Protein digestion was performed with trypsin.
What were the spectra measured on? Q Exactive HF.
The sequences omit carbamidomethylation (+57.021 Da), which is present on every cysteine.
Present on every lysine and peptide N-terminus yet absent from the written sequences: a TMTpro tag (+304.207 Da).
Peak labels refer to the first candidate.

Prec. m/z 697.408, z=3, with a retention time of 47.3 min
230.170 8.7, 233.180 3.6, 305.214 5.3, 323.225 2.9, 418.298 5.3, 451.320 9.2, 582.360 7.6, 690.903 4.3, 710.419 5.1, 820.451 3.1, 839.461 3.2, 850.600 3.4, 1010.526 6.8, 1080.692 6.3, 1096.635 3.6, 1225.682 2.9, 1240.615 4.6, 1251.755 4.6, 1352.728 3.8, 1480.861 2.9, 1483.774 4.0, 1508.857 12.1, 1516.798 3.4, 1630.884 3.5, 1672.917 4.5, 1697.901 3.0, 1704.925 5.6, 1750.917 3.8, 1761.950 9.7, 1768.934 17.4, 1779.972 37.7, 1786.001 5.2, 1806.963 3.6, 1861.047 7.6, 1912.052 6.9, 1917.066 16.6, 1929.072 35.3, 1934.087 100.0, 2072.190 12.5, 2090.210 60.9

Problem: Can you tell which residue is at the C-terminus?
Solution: K (lysine).

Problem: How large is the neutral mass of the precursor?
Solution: Neutral mass: 2089.202 Da; formula: (m/z − 1.00728) × 3.

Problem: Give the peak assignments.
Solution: 451.320 = y1 +K | 582.360 = y2 +M | 710.419 = y3 +Q | 839.461 = y4 +E | 1010.526 = y6 +GN | 1240.615 = y8 +TE | 1672.917 = y9 +K | 418.298 = b1 +L | 850.600 = b2 +K | 1080.692 = b4 +TE | 1251.755 = b6 +GN | 690.903 = b7++ +E | 1508.857 = b8 +Q | 820.451 = b9++ +M | 1480.861 = a8 | 2090.210 = parent | 305.214 = tag ion

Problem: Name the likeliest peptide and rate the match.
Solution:
1. LKTEGNEQMK | 99%

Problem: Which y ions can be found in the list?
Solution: y1, y2, y3, y4, y6, y8 and y9.